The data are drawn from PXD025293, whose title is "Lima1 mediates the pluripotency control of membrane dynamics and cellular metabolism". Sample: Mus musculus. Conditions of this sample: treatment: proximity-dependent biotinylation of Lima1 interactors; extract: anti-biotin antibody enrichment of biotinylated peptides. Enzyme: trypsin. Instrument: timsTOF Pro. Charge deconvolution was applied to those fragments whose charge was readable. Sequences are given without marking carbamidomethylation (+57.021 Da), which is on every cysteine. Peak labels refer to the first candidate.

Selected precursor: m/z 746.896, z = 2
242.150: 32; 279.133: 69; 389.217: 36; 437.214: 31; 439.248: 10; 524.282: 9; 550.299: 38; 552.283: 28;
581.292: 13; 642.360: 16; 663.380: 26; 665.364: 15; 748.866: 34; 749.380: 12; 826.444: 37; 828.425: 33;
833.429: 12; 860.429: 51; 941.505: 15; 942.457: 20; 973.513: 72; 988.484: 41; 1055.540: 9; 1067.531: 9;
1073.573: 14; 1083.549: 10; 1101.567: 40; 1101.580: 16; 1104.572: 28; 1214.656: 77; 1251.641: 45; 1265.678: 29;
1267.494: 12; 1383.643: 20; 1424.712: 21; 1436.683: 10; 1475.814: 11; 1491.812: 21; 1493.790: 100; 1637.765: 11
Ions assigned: 242.15 -> b2+ | 279.13 -> y2+ | 389.22 -> b3+ | 437.21 -> IGEH internal | 524.28 -> a4+ | 552.28 -> b4+ | 642.36 -> y5+ | 665.36 -> b5+ | 828.43 -> y7+ | 833.43 -> b7-H2O+ | 941.51 -> y8+ | 988.48 -> b8+ | 1073.57 -> a9+ | 1083.55 -> b9-H2O+ | 1101.57 -> b9+ | 1104.57 -> y9+ | 1214.66 -> b10+ | 1251.64 -> y10+
Peptide call: LQFYIGEHLLPY (prob. 99%)
PTMs: none; Formula: C74H105N15O18; Theoretical neutral mass: 1491.7762 Da; Backbone bonds with an ion: 8 of 11; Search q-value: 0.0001; Order not fixed by the main ion series: L1-Q2, G6-E7, P11-Y12